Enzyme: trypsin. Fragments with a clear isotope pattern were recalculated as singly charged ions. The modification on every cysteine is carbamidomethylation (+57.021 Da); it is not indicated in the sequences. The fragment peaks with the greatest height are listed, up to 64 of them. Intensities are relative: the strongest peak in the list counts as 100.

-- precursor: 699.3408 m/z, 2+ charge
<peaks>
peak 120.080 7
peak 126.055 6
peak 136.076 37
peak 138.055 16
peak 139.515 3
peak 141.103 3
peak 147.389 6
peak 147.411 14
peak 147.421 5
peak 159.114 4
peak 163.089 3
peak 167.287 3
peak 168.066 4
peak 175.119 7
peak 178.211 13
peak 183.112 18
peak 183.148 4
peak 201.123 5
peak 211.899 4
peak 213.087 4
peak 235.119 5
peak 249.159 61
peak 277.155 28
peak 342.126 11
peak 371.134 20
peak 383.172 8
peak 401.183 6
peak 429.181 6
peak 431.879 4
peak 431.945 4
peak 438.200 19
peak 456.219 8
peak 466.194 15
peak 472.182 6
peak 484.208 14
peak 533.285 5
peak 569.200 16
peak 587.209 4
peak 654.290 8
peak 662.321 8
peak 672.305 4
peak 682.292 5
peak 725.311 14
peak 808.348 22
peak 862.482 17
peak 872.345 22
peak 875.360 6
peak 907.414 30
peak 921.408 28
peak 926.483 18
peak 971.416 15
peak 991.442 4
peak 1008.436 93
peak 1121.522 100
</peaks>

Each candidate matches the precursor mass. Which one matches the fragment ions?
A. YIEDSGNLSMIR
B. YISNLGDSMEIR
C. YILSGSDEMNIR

YILSGSDEMNIR, candidate C.

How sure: 99%
What each peak is: Y immonium 136.076; y1 175.119; internal LS-H2O 183.112; internal LS 201.123; a2 249.159; b2 277.155; y4 533.285; y5 662.321; y8 921.408; y9 1008.436; y10 1121.522